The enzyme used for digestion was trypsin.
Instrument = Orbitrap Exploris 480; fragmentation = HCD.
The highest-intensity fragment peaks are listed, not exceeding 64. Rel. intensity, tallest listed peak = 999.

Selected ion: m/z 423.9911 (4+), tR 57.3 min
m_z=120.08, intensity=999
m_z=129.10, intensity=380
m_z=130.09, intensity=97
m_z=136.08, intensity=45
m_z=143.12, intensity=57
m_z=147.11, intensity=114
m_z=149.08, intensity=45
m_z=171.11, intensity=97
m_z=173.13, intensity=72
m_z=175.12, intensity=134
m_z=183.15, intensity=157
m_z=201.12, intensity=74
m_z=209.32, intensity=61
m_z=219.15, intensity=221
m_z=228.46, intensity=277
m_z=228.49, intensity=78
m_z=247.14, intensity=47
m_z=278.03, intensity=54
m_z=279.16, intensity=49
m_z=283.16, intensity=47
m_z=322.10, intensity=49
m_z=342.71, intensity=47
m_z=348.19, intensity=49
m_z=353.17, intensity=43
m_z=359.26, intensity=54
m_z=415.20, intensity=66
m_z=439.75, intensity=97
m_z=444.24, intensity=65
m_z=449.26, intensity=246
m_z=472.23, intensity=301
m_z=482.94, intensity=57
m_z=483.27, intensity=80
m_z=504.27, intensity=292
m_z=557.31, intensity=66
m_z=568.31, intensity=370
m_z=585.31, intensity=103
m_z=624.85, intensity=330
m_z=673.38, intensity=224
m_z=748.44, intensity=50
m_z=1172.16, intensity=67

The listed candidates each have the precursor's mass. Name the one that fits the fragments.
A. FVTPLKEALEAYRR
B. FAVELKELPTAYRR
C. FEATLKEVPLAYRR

A
Per candidate, the matched b and y ions number 11 for A, 2 for B and 2 for C.

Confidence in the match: 99%
Peak annotations: imm. F = 120.08; y9++ = 568.31; y10++ = 624.85; y8++ = 504.27; y11+++ = 449.26; y11++ = 673.38; a2 = 219.15; y1 = 175.12; y7++ = 439.75; internal-VT = 201.12; internal-VT-CO = 173.13; y12+++ = 482.94; b3 = 348.19; b2 = 247.14; y4++ = 283.16; imm. Y = 136.08